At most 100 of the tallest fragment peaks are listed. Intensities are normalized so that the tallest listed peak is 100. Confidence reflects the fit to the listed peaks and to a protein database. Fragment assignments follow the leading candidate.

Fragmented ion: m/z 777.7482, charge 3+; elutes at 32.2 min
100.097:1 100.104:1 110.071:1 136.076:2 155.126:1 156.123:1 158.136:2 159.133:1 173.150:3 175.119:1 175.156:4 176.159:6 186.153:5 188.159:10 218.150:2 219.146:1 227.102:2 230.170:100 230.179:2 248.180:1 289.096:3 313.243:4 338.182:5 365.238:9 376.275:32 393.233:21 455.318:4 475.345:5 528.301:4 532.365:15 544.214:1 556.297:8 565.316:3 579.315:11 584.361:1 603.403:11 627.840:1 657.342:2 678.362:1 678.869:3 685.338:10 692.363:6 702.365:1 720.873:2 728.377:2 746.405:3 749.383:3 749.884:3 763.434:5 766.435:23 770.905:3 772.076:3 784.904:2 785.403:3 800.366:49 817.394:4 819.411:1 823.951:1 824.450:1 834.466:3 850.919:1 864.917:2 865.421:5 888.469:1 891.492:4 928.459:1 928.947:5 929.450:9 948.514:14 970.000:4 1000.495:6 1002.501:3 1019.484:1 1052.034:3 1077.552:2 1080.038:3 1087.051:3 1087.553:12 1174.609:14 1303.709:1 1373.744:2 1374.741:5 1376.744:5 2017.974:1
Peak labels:
376.275	y1 +K[+229.1629]
475.345	y2 +V
532.365	y3 +G
603.403	y4 +A
763.434	y5 +C[+57.0215]
834.466	y6 +A
891.492	y7 +G
948.514	y8 +G
1077.552	y9 +E
1174.609	y10 +P
766.435	y11^2 +K[+229.1629]
823.951	y12^2 +D
888.469	y13^2 +E
970.000	y14^2 +Y
393.233	b1 +[+229.1629]-Y
556.297	b2 +Y
685.338	b3 +E
800.366	b4 +D
579.315	b5^2 +K[+229.1629]
627.840	b6^2 +P
692.363	b7^2 +E
720.873	b8^2 +G
749.383	b9^2 +G
784.904	b10^2 +A
864.917	b11^2 +C[+57.0215]
928.947	b13^2 +AG
746.405	y5-17
365.238	a1
528.301	a2
657.342	a3
772.076	precursor-17^3
227.102	internal-PE
289.096	internal-GAC[+57.0215]
455.318	internal-K[+229.1629]P
584.361	internal-K[+229.1629]PE
136.076	immonium Y
230.170	tag ion
749.884	b9^2 iso1
785.403	b10^2 iso1
824.450	y12^2 iso1
865.421	b11^2 iso1
929.450	b13^2 iso1
Rank 1: [+229.1629]-YYEDK[+229.1629]PEGGAC[+57.0215]AGVK[+229.1629]
Confidence: 0.99
Close rivals: none in contention
PTMs: a TMT 6/10/11-plex tag on the N-terminus, a TMT 6/10/11-plex tag on K5, carbamidomethylation on C11 and a TMT 6/10/11-plex tag on K15 | Elemental formula: C95[13C]12H166N21[15N]3O31S | Share of listed intensity explained: 77% | Bonds covered: 14 of 14 | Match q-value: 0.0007 | Source protein: Cytochrome c oxidase assembly factor 5 (Coa5, Q99M07) | Observed mass: 2330.223 Da | Order not shown by the fragments: none

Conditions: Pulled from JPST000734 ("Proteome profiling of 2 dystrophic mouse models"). This one is from Mus musculus. The digestion used trypsin. How were the spectra acquired? On Q Exactive, using HCD.